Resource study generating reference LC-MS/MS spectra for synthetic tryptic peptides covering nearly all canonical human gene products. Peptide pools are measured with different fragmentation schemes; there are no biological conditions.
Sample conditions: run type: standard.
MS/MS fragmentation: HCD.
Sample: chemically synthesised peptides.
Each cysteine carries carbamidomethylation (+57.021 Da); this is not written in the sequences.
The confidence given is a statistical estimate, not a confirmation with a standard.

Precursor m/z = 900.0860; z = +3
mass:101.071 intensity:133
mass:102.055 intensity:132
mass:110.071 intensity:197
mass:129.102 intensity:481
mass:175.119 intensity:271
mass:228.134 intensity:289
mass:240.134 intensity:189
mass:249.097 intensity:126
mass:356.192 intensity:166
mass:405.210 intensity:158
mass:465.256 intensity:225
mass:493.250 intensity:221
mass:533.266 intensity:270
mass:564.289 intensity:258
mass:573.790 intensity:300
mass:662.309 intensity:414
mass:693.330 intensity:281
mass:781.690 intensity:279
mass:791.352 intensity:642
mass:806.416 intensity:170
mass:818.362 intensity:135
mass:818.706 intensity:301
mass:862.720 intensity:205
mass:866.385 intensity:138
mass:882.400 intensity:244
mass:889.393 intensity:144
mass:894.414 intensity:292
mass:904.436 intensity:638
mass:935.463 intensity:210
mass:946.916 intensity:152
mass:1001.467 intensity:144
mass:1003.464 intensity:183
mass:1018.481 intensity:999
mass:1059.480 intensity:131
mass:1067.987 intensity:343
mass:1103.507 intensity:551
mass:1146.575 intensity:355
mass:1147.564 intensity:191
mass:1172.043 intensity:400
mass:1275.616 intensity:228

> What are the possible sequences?
LNQHAELETEEEEKNLEEQTER
Confidence in the match: confident, 99%

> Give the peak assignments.
1018.481 is y8; 791.352 is y6; 904.436 is y7; 1103.507 is y18++; 662.309 is y5; 1172.043 is y19++; 1146.575 is y9; 1067.987 is y17++; 573.790 is y9++; 894.414 is p-NH3+++; 228.134 is b2; 693.330 is b6; 781.690 is y19+++; 175.119 is y1; 533.266 is y4; 564.289 is b5; 882.400 is y14++; 1275.616 is y10; 465.256 is a4; 493.250 is b4; 935.463 is b8; 110.071 is H immonium; 1003.464 is y16++; 806.416 is b7; 356.192 is b3; 405.210 is y3; 946.916 is y15++; 889.393 is b15-NH3++; 101.071 is Q immonium; 102.055 is E immonium; 1059.480 is y17-NH3++